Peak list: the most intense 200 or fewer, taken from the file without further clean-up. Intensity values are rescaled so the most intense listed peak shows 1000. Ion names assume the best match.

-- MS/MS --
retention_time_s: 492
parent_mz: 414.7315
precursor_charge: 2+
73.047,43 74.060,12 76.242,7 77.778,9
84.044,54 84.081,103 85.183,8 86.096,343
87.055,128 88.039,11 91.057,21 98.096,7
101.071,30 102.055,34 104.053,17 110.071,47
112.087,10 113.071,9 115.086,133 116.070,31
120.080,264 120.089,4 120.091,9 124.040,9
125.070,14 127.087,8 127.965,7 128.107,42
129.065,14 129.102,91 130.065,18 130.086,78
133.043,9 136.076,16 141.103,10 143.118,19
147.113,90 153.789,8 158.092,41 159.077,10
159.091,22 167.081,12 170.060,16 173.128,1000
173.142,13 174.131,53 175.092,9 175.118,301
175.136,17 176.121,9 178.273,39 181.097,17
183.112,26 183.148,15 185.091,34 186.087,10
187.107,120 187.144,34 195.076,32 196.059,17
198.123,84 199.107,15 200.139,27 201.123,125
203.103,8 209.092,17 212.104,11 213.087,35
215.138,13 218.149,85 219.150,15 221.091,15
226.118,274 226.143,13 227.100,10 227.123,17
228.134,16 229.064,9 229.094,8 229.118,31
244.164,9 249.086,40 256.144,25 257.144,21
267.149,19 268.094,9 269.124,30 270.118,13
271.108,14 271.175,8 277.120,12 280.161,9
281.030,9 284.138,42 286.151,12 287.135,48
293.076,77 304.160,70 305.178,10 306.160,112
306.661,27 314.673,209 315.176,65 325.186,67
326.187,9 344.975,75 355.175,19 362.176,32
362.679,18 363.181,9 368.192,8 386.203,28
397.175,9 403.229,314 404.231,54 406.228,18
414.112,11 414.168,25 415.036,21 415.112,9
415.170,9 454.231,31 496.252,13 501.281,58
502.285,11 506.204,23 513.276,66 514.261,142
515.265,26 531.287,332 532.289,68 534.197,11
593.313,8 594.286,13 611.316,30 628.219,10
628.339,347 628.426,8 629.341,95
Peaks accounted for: y1 175.118, y2 304.160, y3 403.229, y4 531.287, y5 628.339, y5++ 314.673, b2 201.123, y1-NH3 158.092, y2-H2O 286.151, y2-NH3 287.135, y3-NH3 386.203, y4-H2O 513.276, y4-NH3 514.261, y5-NH3 611.316, y5-NH3++ 306.160, b2-H2O 183.112, a2 173.128, internal PQ-CO 198.123, internal QV-CO 200.139, internal PQ 226.118, internal QV 228.134, internal VE 229.118, internal PQV 325.186, internal PQVE 454.231, E-H2O immonium 84.044, L/I immonium 86.096, Q immonium 101.071, E immonium 102.055, R-NH3 immonium 112.087, a2 iso1 174.131, a2 iso2 175.136, y1 iso1 176.121, internal PQ iso1 227.123, y5-NH3++ iso1 306.661, y5++ iso1 315.176, internal PQV iso1 326.187, y3 iso1 404.231, y4-NH3 iso1 515.265, y4 iso1 532.289, y5 iso1 629.341
Best candidate: SLPQVER
Probability: 98%
Elemental formula: C35H61N11O12; Precursor mass error: -2.0 ppm; Bond coverage: 5 of 6; Neutral mass: 827.448 Da; Residues whose order the peaks leave open: S1-L2

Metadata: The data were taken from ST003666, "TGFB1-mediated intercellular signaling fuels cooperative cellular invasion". Organism(s): Homo sapiens. Recorded for this sample: material: conditioned medium; strain: leader subpopulation. The proteins were cleaved with trypsin. Run on Thermo Orbitrap Fusion Lumos Tribrid, fragmented with HCD.